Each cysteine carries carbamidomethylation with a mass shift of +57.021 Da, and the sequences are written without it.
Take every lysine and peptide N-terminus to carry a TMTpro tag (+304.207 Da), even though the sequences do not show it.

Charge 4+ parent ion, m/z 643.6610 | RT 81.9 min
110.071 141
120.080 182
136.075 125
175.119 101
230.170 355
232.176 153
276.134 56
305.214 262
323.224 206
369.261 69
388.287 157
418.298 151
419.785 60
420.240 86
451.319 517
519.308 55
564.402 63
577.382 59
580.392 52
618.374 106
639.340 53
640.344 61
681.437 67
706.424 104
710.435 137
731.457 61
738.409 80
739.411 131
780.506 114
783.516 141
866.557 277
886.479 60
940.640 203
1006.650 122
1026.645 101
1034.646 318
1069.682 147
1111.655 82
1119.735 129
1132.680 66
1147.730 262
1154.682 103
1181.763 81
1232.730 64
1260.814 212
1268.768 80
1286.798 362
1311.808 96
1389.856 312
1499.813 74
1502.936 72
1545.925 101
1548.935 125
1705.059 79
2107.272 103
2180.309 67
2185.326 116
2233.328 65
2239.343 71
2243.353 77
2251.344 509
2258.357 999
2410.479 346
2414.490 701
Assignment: KEPALLELEGKK
Conf.: very high, 99%
Modified residues: only the fixed ones
Molecular formula: C93[13C]28H207N19[15N]8O31
Share of listed intensity explained: 29%
Bond coverage: 9 of 11
Protein: Adenylyl cyclase-associated protein 1 (Cap1, P40124)
What each peak is: 451.319 [y1]; 1034.646 [b4]; 1389.856 [b7]; 866.557 [b2]; 305.214 [whole tag]; 1147.730 [b5]; 1260.814 [b6]; 940.640 [y3]; 1069.682 [y4]; 1119.735 [a5]; 1006.650 [a4]; 1311.808 [y6]; 1502.936 [b8]; 369.261 [b1++]

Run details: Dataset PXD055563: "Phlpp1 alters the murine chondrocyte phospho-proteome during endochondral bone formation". Species: Mus musculus. Sample details: material: chondrocytes; extract: total protein (unenriched); fraction: 12. The proteins underwent trypsin digestion. Instrument used: Orbitrap Fusion Lumos.